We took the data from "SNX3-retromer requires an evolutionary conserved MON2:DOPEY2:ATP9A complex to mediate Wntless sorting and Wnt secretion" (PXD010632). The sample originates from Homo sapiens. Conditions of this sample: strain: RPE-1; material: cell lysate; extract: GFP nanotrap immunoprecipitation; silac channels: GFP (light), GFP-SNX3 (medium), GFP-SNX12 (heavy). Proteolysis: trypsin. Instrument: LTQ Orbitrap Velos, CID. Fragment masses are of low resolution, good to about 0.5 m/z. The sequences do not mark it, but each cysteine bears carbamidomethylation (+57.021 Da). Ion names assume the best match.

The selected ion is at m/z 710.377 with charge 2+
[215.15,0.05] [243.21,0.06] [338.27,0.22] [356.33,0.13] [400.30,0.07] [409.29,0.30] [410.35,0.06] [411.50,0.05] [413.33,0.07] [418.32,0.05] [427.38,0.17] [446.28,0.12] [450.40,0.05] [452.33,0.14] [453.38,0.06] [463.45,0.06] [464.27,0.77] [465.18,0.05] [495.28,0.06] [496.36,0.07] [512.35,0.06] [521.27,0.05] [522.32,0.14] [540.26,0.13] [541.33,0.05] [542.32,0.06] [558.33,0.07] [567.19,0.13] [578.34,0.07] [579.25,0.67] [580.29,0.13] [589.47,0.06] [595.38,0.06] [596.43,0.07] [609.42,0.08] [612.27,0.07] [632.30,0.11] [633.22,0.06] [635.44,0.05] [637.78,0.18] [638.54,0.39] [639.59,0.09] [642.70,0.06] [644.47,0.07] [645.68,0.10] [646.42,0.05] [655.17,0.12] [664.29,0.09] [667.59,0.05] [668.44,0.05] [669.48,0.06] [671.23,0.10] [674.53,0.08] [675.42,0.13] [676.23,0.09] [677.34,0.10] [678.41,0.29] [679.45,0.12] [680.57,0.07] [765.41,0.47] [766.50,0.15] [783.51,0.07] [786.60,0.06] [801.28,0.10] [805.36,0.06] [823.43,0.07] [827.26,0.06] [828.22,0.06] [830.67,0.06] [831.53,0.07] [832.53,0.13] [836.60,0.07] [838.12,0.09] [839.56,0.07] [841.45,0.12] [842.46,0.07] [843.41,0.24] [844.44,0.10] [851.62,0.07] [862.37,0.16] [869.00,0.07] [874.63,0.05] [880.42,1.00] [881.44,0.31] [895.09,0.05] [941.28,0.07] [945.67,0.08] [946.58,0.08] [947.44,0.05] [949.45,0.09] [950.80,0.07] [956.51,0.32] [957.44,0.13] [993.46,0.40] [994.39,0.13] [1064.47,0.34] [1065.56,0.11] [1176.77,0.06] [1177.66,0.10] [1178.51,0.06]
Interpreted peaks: 215.15 = a2, 243.21 = b2, 338.27 = b3-H2O, 356.33 = b3, 409.29 = b4-H2O, 410.35 = b4-H2O+i, 427.38 = b4, 446.28 = y4-H2O, 464.27 = y4, 465.18 = y4+i, 512.35 = a5, 522.32 = b5-H2O, 540.26 = b5, 541.33 = b5+i, 579.25 = y5, 580.29 = y5+i, 678.41 = y6, 679.45 = y6+i, 765.41 = y7, 766.50 = y7+i, 823.43 = b8-H2O, 841.45 = b8, 842.46 = b8+i, 862.37 = y8-H2O, 880.42 = y8, 881.44 = y8+i, 956.51 = b9, 957.44 = b9+i, 993.46 = y9, 994.39 = y9+i, 1064.47 = y10, 1065.56 = y10+i, 1177.66 = y11, 1178.51 = y11+i
Putative peptide: ELLALDSVDPEGR(+6.02) (confidence 99%)
Theoretical neutral mass: 1418.7349 Da | Explained intensity: 58% | Bonds covered: 8 of 12 | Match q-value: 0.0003 | Species: Homo sapiens | Measured neutral mass: 1418.739 Da | Residues whose order the peaks leave open: E1-L2, P10-R13